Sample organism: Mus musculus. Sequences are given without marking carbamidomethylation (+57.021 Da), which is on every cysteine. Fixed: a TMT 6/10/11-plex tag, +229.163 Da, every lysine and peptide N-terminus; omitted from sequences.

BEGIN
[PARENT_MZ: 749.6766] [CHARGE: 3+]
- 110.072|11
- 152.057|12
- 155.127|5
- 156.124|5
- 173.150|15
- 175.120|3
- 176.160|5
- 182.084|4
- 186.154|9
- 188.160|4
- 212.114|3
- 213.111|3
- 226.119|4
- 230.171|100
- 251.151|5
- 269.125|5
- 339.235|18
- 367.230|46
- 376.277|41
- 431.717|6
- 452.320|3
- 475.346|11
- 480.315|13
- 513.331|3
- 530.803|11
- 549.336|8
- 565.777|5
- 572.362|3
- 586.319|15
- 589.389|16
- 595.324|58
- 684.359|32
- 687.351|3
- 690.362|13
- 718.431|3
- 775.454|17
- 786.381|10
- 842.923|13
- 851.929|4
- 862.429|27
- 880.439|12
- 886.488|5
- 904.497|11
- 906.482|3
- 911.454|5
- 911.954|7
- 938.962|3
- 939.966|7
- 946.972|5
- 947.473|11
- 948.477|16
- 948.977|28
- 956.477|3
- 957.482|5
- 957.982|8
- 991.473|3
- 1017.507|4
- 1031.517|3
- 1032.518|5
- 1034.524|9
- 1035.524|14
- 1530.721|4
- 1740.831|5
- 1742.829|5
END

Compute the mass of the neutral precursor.
In daltons, 2246.008, from (m/z − 1.00728) × 3.

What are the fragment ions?
ion	m/z
y(1)	376.277
y(2)	475.346
y(3)	589.389
y(4)	718.431
y(5)	775.454
y(6)	904.497
y(7)++	530.803
y(8)++	595.324
b(1)	367.230
b(2)	480.315
y(3)-NH3	572.362
y(6)-H2O	886.488
y(8)-H2O++	586.319
y(10)-H3PO4++	687.351
b(3)-H3PO4	549.336
a(1)	339.235
a(2)	452.320
Imm-H	110.072
intact tag	230.171

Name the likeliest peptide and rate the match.
HIS[Phospho]ES[Phospho]DEREGENVK
How sure: 99%

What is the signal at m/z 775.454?
m/z: 775.454 | Ion: y(5) | Description: the last 5 residues (GENVK), charge 1+

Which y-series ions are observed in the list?
y1, y2, y3, y4, y5, y6, y7 and y8.

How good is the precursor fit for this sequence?
Theoretical m/z = 749.6747, thus error = +2.5 ppm.

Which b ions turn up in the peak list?
b1 and b2.